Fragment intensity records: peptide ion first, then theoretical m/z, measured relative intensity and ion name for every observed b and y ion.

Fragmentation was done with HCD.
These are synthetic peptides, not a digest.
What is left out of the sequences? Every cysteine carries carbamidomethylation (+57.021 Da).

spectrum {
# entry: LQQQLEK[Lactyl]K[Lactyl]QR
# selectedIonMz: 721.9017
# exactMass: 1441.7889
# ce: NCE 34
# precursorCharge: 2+
m/z 175.119, Int. 26 "y1"
m/z 242.150, Int. 73 "b2"
m/z 303.178, Int. 26 "y2"
m/z 370.208, Int. 16 "b3"
m/z 473.272, Int. 2 "y6(2+)"
m/z 498.267, Int. 10 "b4"
m/z 503.294, Int. 37 "y3"
m/z 601.330, Int. 2 "y8(2+)"
m/z 611.351, Int. 3 "b5"
m/z 703.410, Int. 54 "y4"
m/z 832.452, Int. 75 "y5"
m/z 945.536, Int. 79 "y6"
m/z 1073.595, Int. 61 "y7"
m/z 1201.654, Int. 100 "y8"
}

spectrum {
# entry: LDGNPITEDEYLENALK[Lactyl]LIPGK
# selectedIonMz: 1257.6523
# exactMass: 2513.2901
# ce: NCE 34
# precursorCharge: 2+
m/z 147.113, Int. 11 "y1"
m/z 204.134, Int. 19 "y2"
m/z 229.118, Int. 10 "b2"
m/z 301.187, Int. 100 "y3"
m/z 400.183, Int. 10 "b4"
m/z 414.271, Int. 12 "y4"
m/z 497.235, Int. 5 "b5"
m/z 610.320, Int. 5 "b6"
m/z 727.471, Int. 5 "y6"
m/z 1025.635, Int. 3 "y9"
m/z 1084.479, Int. 4 "b10"
}

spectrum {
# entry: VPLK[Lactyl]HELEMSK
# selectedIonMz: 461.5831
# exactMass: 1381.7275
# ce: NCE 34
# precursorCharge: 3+
m/z 147.113, Int. 58 "y1"
m/z 197.128, Int. 15 "b2"
m/z 234.145, Int. 100 "y2"
m/z 365.185, Int. 59 "y3"
m/z 388.719, Int. 4 "b6(2+)"
m/z 437.210, Int. 29 "y7(2+)"
m/z 494.228, Int. 35 "y4"
m/z 537.268, Int. 51 "y8(2+)"
m/z 593.810, Int. 39 "y9(2+)"
m/z 607.312, Int. 43 "y5"
m/z 642.337, Int. 62 "y10(2+)"
m/z 647.388, Int. 4 "b5"
m/z 736.355, Int. 47 "y6"
m/z 873.413, Int. 90 "y7"
m/z 1073.530, Int. 38 "y8"
m/z 1186.614, Int. 13 "y9"
}

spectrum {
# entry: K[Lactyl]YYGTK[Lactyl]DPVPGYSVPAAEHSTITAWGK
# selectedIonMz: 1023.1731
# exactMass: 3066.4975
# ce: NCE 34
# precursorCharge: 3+
m/z 147.113, Int. 15 "y1"
m/z 204.134, Int. 20 "y2"
m/z 338.195, Int. 3 "y6(2+)"
m/z 364.187, Int. 46 "b2"
m/z 390.214, Int. 22 "y3"
m/z 461.251, Int. 12 "y4"
m/z 527.250, Int. 42 "b3"
m/z 549.261, Int. 3 "b8(2+)"
m/z 562.298, Int. 14 "y5"
m/z 584.271, Int. 5 "b4"
m/z 600.804, Int. 3 "y11(2+)"
m/z 675.382, Int. 4 "y6"
m/z 675.832, Int. 2 "b11(2+)"
m/z 684.849, Int. 28 "y13(2+)"
m/z 776.430, Int. 8 "y7"
m/z 777.899, Int. 3 "y15(2+)"
m/z 863.462, Int. 22 "y8"
m/z 885.435, Int. 6 "b6"
m/z 936.468, Int. 24 "y18(2+)"
m/z 1000.462, Int. 12 "b7"
m/z 1000.521, Int. 11 "y9"
m/z 1034.529, Int. 5 "y20(2+)"
m/z 1097.515, Int. 3 "b8"
m/z 1129.564, Int. 12 "y10"
m/z 1196.583, Int. 16 "b9"
m/z 1200.601, Int. 10 "y11"
m/z 1271.638, Int. 8 "y12"
m/z 1350.658, Int. 11 "b11"
m/z 1352.666, Int. 5 "y25(2+)"
m/z 1368.691, Int. 100 "y13"
m/z 1432.693, Int. 3 "b25(2+)"
m/z 1467.759, Int. 5 "y14"
m/z 1554.791, Int. 10 "y15"
m/z 1871.929, Int. 19 "y18"
}

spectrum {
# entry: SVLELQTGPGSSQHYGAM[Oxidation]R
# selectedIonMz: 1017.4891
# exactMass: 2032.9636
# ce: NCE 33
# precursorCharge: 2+
m/z 175.119, Int. 31 "y1"
m/z 187.108, Int. 62 "b2"
m/z 300.192, Int. 73 "b3"
m/z 393.191, Int. 7 "y3"
m/z 429.234, Int. 100 "b4"
m/z 450.213, Int. 35 "y4"
m/z 542.318, Int. 24 "b5"
m/z 603.770, Int. 16 "y11(2+)"
m/z 613.276, Int. 22 "y5"
m/z 632.280, Int. 16 "y12(2+)"
m/z 682.804, Int. 34 "y13(2+)"
m/z 750.335, Int. 18 "y6"
m/z 803.376, Int. 10 "y15(2+)"
m/z 924.439, Int. 9 "y17(2+)"
m/z 965.426, Int. 13 "y8"
m/z 1206.532, Int. 64 "y11"
m/z 1263.553, Int. 70 "y12"
m/z 1364.601, Int. 64 "y13"
m/z 1492.660, Int. 24 "y14"
m/z 1605.744, Int. 11 "y15"
}

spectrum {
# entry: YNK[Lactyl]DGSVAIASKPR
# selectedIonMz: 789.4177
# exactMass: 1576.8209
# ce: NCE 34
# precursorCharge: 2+
m/z 175.119, Int. 76 "y1"
m/z 272.172, Int. 32 "y2"
m/z 478.230, Int. 39 "b3"
m/z 558.336, Int. 83 "y5"
m/z 742.457, Int. 100 "y7"
m/z 985.579, Int. 78 "y10"
m/z 1100.606, Int. 92 "y11"
m/z 1300.722, Int. 36 "y12"
}

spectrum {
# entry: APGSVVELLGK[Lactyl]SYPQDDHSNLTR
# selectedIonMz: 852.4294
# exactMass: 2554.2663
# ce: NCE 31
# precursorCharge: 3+
m/z 169.097, Int. 25 "b2"
m/z 175.119, Int. 56 "y1"
m/z 226.119, Int. 23 "b3"
m/z 276.167, Int. 14 "y2"
m/z 364.196, Int. 14 "y6(2+)"
m/z 389.251, Int. 4 "y3"
m/z 412.219, Int. 30 "b5"
m/z 421.709, Int. 6 "y7(2+)"
m/z 479.223, Int. 11 "y8(2+)"
m/z 503.294, Int. 13 "y4"
m/z 511.287, Int. 12 "b6"
m/z 543.252, Int. 9 "y9(2+)"
m/z 590.326, Int. 19 "y5"
m/z 591.779, Int. 100 "y10(2+)"
m/z 605.838, Int. 1 "b12(2+)"
m/z 640.330, Int. 15 "b7"
m/z 673.310, Int. 20 "y11(2+)"
m/z 716.826, Int. 8 "y12(2+)"
m/z 727.385, Int. 57 "y6"
m/z 753.414, Int. 12 "b8"
m/z 816.884, Int. 6 "y13(2+)"
m/z 842.411, Int. 15 "y7"
m/z 845.395, Int. 27 "y14(2+)"
m/z 857.438, Int. 11 "b16(2+)"
m/z 866.498, Int. 10 "b9"
m/z 901.937, Int. 20 "y15(2+)"
m/z 914.952, Int. 1 "b17(2+)"
m/z 923.520, Int. 6 "b10"
m/z 957.438, Int. 19 "y8"
m/z 958.479, Int. 21 "y16(2+)"
m/z 1023.000, Int. 6 "y17(2+)"
m/z 1072.535, Int. 33 "y18(2+)"
m/z 1085.497, Int. 10 "y9"
m/z 1123.636, Int. 1 "b11"
m/z 1165.585, Int. 6 "y20(2+)"
m/z 1182.550, Int. 89 "y10"
m/z 1210.668, Int. 3 "b12"
m/z 1345.613, Int. 20 "y11"
m/z 1373.731, Int. 1 "b13"
m/z 1432.645, Int. 16 "y12"
m/z 1632.761, Int. 7 "y13"
m/z 1689.783, Int. 8 "y14"
m/z 1802.867, Int. 2 "y15"
m/z 1915.951, Int. 1 "y16"
}

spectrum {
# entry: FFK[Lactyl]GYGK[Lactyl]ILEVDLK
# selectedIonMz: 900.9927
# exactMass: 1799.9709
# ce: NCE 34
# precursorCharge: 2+
m/z 147.113, Int. 26 "y1"
m/z 260.197, Int. 41 "y2"
m/z 295.144, Int. 14 "b2"
m/z 375.224, Int. 29 "y3"
m/z 474.292, Int. 35 "y4"
m/z 495.260, Int. 59 "b3"
m/z 552.282, Int. 9 "b4"
m/z 603.335, Int. 26 "y5"
m/z 715.345, Int. 4 "b5"
m/z 716.419, Int. 39 "y6"
m/z 753.924, Int. 7 "y12(2+)"
m/z 827.459, Int. 5 "y13(2+)"
m/z 829.503, Int. 30 "y7"
m/z 972.483, Int. 4 "b7"
m/z 1029.619, Int. 7 "y8"
m/z 1086.641, Int. 57 "y9"
m/z 1249.704, Int. 21 "y10"
m/z 1306.725, Int. 100 "y11"
m/z 1506.841, Int. 22 "y12"
}

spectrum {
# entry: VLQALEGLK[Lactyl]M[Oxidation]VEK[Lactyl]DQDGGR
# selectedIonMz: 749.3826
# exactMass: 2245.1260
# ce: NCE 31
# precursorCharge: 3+
m/z 175.119, Int. 100 "y1"
m/z 213.160, Int. 51 "b2"
m/z 232.140, Int. 18 "y2"
m/z 289.162, Int. 76 "y3"
m/z 324.141, Int. 2 "y6(2+)"
m/z 341.218, Int. 31 "b3"
m/z 404.189, Int. 23 "y4"
m/z 412.255, Int. 26 "b4"
m/z 525.340, Int. 3 "b5"
m/z 532.247, Int. 56 "y5"
m/z 586.323, Int. 17 "b10(2+)"
m/z 647.274, Int. 73 "y6"
m/z 654.382, Int. 12 "b6"
m/z 711.404, Int. 16 "b7"
m/z 711.830, Int. 8 "y11(2+)"
m/z 800.437, Int. 22 "b13(2+)"
m/z 824.488, Int. 20 "b8"
m/z 847.390, Int. 68 "y7"
m/z 861.404, Int. 10 "y14(2+)"
m/z 917.946, Int. 10 "y15(2+)"
m/z 976.433, Int. 76 "y8"
m/z 979.493, Int. 10 "b16(2+)"
m/z 1024.604, Int. 15 "b9"
m/z 1036.514, Int. 5 "b18(2+)"
m/z 1075.501, Int. 47 "y9"
m/z 1222.537, Int. 12 "y10"
m/z 1422.653, Int. 3 "y11"
m/z 1592.758, Int. 6 "y13"
m/z 1599.866, Int. 3 "b13"
}

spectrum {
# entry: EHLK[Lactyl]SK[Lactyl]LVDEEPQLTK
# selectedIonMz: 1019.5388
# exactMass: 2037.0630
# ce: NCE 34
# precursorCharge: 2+
m/z 147.113, Int. 34 "y1"
m/z 267.109, Int. 80 "b2"
m/z 361.245, Int. 22 "y3"
m/z 380.193, Int. 73 "b3"
m/z 586.356, Int. 100 "y5"
m/z 715.398, Int. 27 "y6"
m/z 844.441, Int. 21 "y7"
m/z 867.457, Int. 25 "b6"
m/z 959.468, Int. 19 "y8"
}